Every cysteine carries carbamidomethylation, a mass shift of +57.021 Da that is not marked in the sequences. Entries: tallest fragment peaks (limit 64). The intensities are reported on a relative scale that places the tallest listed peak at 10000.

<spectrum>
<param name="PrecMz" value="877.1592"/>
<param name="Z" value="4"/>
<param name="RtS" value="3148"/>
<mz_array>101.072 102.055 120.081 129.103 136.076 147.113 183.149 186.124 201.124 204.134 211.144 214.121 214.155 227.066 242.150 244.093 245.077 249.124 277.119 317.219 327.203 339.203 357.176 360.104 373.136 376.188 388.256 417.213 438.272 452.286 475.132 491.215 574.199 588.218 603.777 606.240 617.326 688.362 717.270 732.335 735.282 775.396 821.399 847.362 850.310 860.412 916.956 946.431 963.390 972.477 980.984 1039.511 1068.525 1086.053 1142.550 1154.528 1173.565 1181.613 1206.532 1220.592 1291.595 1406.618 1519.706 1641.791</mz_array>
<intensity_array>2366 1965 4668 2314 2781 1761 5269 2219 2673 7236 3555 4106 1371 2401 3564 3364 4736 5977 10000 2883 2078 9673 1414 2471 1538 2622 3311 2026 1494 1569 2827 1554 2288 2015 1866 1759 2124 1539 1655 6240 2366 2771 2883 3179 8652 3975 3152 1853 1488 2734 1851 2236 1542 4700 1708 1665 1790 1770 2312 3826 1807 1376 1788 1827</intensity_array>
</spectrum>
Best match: FEVDDEDLQDEPLQITVLDHDTYSANDAIGK
Probability: 0.99
Formula: C151H229N37O59; Calculated monoisotopic mass: 3504.6056 Da; Precursor error: +0.6 ppm; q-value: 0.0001; Measured neutral mass: 3504.608 Da
Fragment matches: {"b2": 277.119, "int PLQ": 339.203, "b7": 850.310, "y2": 204.134, "a2": 249.124, "int PL-CO": 183.149, "int DE": 245.077, "y20²⁺": 1086.053, "imm(F)": 120.081, "y16²⁺": 860.412, "int LQ": 242.150, "int PL": 211.144, "int QD": 244.093, "y4": 388.256, "y17²⁺": 916.956, "y3": 317.219, "int DDED": 475.132, "imm(Y)": 136.076, "y8": 775.396, "y18-NH3²⁺": 972.477, "int TV": 201.124, "b3": 376.188, "int DDE": 360.104, "int DE-H2O": 227.066, "imm(Q)": 101.072, "b6": 735.282, "y1-H2O": 129.103, "y10": 1039.511, "y2-H2O": 186.124, "y6": 617.326, "imm(E)": 102.055, "y18²⁺": 980.984, "y12": 1291.595, "y14": 1519.706, "y1": 147.113, "b5": 606.240, "y11": 1154.528, "b6-H2O": 717.270, "int PLQI": 452.286, "b4": 491.215, "y7": 688.362, "int QDE": 373.136, "b8": 963.390, "int DLQ": 357.176, "y13": 1406.618, "int LQ-CO": 214.155}

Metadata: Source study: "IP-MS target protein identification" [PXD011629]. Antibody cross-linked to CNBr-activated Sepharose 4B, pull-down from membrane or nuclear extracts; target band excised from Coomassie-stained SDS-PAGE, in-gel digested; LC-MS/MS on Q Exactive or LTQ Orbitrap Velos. Sample details: material: SDS-PAGE gel band of immunoprecipitate; treatment: immunoprecipitation with monoclonal antibody; extract: antibody pull-down, in-gel digest. Enzymatic digestion was performed using trypsin. Precursors were fragmented using HCD.